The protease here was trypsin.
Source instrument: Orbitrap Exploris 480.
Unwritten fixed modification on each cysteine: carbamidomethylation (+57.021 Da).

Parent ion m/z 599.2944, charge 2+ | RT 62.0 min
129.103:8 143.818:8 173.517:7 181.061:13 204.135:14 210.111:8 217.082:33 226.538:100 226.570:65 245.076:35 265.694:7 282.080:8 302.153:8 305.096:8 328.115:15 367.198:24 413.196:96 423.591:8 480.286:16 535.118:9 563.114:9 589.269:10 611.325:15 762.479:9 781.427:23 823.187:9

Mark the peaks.
204.14: y2 +GK
367.20: y3 +Y
480.29: y4 +L
611.33: y5 +M
781.43: y7 +GI
245.08: b2 +DE
129.10: y1-18
328.12: b3-18
217.08: a2
302.15: internal GIM

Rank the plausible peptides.
- DETAGIMLYGK, 0.99

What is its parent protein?
Nucleotide-binding protein (CBS1_07560, A0ABX5QSW8), residues 58 to 68.

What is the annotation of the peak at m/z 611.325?
For m/z 611.325, the assignment is y5: the last 5 residues (MLYGK), charge 1+.